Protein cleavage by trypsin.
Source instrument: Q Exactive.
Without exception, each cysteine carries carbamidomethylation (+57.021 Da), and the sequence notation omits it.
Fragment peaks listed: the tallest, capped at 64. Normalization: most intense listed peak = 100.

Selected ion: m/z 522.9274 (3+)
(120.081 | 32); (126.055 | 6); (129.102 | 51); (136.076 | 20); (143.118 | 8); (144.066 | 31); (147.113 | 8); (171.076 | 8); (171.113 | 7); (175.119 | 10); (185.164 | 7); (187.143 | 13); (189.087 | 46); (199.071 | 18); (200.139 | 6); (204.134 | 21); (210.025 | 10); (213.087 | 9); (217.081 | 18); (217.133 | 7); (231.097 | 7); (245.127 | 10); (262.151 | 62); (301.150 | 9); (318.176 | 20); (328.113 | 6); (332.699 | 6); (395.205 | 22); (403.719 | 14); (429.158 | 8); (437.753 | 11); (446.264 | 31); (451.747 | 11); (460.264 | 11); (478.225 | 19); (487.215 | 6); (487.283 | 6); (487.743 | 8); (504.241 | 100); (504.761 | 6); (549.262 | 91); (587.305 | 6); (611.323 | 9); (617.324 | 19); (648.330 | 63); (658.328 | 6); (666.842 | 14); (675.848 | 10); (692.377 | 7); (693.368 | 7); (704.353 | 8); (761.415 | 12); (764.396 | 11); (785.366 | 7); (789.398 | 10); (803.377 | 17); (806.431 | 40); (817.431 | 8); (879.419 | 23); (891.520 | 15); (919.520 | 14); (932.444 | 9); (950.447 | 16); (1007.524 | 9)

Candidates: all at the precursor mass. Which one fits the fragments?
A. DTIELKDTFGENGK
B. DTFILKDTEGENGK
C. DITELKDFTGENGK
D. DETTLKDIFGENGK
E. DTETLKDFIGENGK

E, i.e. DTETLKDFIGENGK.

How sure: 99%
Fragment annotation: 147.113 is y1, 204.134 is y2, 318.176 is y3, 504.241 is y5, 617.324 is y6, 764.396 is y7, 879.419 is y8, 611.323 is y11^2+, 675.848 is y12^2+, 217.081 is b2, 803.377 is b7, 950.447 is b8, 129.102 is y1-H2O, 301.150 is y3-NH3, 487.215 is y5-NH3, 666.842 is y12-H2O^2+, 199.071 is b2-H2O, 328.113 is b3-H2O, 429.158 is b4-H2O, 785.366 is b7-H2O, 189.087 is a2, 120.081 is immonium F
Looks chimeric with: KRPFYNIVATDSR [z=3] - 175.119 is y1, 262.151 is y2, 478.225 is y4, 549.262 is y5, 648.330 is y6, 761.415 is y7, 806.431 is b6